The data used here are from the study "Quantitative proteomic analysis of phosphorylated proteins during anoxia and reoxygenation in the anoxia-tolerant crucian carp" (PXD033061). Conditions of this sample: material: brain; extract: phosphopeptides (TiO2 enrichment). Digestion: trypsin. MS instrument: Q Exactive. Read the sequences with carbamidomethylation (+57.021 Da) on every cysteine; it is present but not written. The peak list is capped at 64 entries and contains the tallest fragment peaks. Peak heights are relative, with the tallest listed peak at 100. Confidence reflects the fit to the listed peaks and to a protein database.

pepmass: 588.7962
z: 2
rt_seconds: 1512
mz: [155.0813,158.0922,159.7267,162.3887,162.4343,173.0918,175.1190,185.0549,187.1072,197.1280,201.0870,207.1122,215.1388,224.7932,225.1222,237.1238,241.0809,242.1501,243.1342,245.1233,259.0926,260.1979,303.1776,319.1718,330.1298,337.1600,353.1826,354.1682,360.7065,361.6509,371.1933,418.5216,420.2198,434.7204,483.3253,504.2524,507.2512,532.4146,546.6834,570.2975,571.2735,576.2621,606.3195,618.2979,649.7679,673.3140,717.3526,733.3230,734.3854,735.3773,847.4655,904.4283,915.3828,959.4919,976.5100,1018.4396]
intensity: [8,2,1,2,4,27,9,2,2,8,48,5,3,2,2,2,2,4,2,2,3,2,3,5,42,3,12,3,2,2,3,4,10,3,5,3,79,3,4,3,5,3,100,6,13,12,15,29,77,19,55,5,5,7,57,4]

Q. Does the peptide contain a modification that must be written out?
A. No, none to report.

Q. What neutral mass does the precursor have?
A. The neutral mass is 1175.578 Da, from (m/z − 1.00728) × 2.

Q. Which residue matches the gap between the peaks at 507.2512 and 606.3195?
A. The distance between the peaks is 99.0683, which fits the residue mass of valine (V), 99.0684.

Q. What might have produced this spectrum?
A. AEELQVSTGSR - confident

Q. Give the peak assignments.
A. y1-NH3+ (158.0922), a2+ (173.0918), y1+ (175.1190), internal VS (187.1072), b2+ (201.0870), internal EL-CO (215.1388), internal EL-H2O (225.1222), internal EE-H2O (241.0809), internal LQ (242.1501), internal EL (243.1342), y2-NH3+ (245.1233), internal EE (259.0926), y3+ (319.1718), b3+ (330.1298), internal ELQ-H2O (353.1826), internal ELQ (371.1933), y4+ (420.2198), y5+ (507.2512), b5+ (571.2735), y6+ (606.3195), y7-NH3+ (717.3526), y7+ (734.3854), y8+ (847.4655), y9-NH3+ (959.4919), y9+ (976.5100)

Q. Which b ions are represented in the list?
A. b2, b3 and b5.